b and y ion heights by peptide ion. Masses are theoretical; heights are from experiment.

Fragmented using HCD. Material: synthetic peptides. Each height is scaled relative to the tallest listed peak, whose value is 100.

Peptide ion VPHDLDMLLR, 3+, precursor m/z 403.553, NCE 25
175.119=21 y1
197.128=3 b2
201.147=5 y3++
225.111=5 b4++
266.667=5 y4++
288.203=84 y2
334.187=4 b3
339.166=19 b6++
401.287=100 y3
449.214=15 b4
506.766=41 y8++
532.328=46 y4
555.292=89 y9++
562.298=5 b5
647.354=21 y5
677.325=48 b6
760.439=5 y6
808.366=24 b7
875.466=28 y7
921.450=2 b8
1012.524=3 y8

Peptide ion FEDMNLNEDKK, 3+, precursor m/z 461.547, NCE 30
147.113=55 y1
275.208=82 y2
277.118=45 b2
373.706=4 y6++
390.235=24 y3
392.145=49 b3
430.727=25 y7++
496.247=39 y8++
519.277=35 y4
523.186=6 b4
553.761=75 y9++
618.282=29 y10++
633.320=100 y5
637.229=12 b5
746.404=63 y6
860.447=61 y7
991.488=6 y8

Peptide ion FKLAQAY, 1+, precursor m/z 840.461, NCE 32
182.081=34 y1
253.118=7 y2
276.171=100 b2
381.177=26 y3
389.255=96 b3
460.292=73 b4
565.298=13 y5
588.350=51 b5
659.388=71 b6
693.393=21 y6

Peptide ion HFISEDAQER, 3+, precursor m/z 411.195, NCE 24
175.119=28 y1
252.132=7 y4++
285.135=45 b2
304.162=75 y2
365.164=8 b6++
398.219=46 b3
432.220=100 y3
485.251=40 b4
503.257=88 y4
614.293=34 b5
618.284=86 y5
729.320=86 b6
800.357=9 b7

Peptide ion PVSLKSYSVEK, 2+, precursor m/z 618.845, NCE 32
147.113=30 y1
197.128=48 b2
276.155=20 y2
284.160=38 b3
375.224=6 y3
397.245=10 b4
420.727=10 y7++
462.256=13 y4
477.269=3 y8++
520.785=39 y9++
525.340=7 b5
570.319=22 y10++
612.372=4 b6
625.319=13 y5
712.351=51 y6
775.435=3 b7
840.446=44 y7
862.467=7 b8
953.530=17 y8
961.535=8 b9
1040.562=100 y9
1090.578=7 b10
1139.631=14 y10

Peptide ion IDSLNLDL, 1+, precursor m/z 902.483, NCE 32
229.118=47 b2
316.150=100 b3
429.234=23 b4
543.277=95 b5
656.361=53 b6

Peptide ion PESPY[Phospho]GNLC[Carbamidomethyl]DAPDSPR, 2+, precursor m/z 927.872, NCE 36
175.119=18 y1
227.103=45 b2
272.172=18 y2
314.135=23 b3
359.204=73 y3
474.231=3 y4
571.283=64 y5
642.321=100 y6
757.348=23 y7
771.308=37 y13++
814.824=4 y14++
917.378=46 y8
1030.462=26 y9
1144.505=13 y10
1201.527=39 y11
1444.556=11 y12
1541.609=13 y13
1628.641=3 y14

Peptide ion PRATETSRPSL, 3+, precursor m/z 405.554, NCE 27
132.102=14 y1
163.103=2 b3++
213.627=14 b4++
219.134=5 y2
254.161=15 b2
278.148=31 b5++
280.164=2 y5++
316.187=17 y3
325.198=6 b3
328.672=9 b6++
330.687=5 y6++
426.246=35 b4
450.238=28 b8++
472.288=16 y4
498.765=3 b9++
542.281=50 b10++
555.289=49 b5
559.320=100 y5
656.336=4 b6
660.367=77 y6
743.368=1 b7
789.410=7 y7

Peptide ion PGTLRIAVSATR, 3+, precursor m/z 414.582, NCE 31
155.081=4 b2
175.119=6 y1
263.161=4 b5++
319.703=2 b6++
347.204=2 y3
355.221=4 b7++
434.236=10 y4
437.267=1 y8++
493.809=5 y9++
525.314=1 b5
533.304=5 y5
534.314=1 b11++
544.333=18 y10++
572.844=100 y11++
604.341=4 y6
709.436=2 b7
717.425=3 y7

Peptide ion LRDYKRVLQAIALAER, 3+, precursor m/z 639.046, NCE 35
175.119=100 y1
270.192=10 b2
385.219=20 b3
416.743=20 b6++
488.283=20 y4
559.320=40 y5
622.367=20 b10++
672.404=30 y6
678.909=20 b11++
714.428=40 b12++
743.441=30 y7
765.959=30 y13++
770.970=30 b13++
806.488=20 b14++
823.473=40 y14++
871.010=40 b15++
871.500=50 y8

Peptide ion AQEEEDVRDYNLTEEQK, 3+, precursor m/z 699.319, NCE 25
147.113=1 y1
200.103=38 b2
275.171=3 y2
329.146=6 b3
404.214=1 y3
458.188=2 b4
533.257=2 y4
634.304=6 y5
648.315=4 y10++
675.284=1 b11++
697.849=19 y11++
702.258=1 b6
747.388=2 y6
755.363=6 y12++
819.884=12 y13++
861.431=2 y7
884.405=24 y14++
948.927=100 y15++

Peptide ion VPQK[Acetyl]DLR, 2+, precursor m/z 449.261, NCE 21
175.119=1 y1
197.128=3 b2
288.203=27 y2
351.201=4 y5++
399.727=100 y6++
403.230=2 y3
573.336=3 y4
610.320=19 b5
701.394=9 y5
798.447=7 y6

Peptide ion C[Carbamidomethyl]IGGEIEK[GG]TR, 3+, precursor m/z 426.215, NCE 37
175.119=38 y1
274.122=28 b2
276.167=54 y2
331.143=14 b3
380.719=1 y5++
388.165=18 b4
445.241=7 y6++
517.208=17 b5
518.305=82 y3
647.347=100 y4
760.431=22 y5
889.474=13 y6
946.495=5 y7
1003.517=5 y8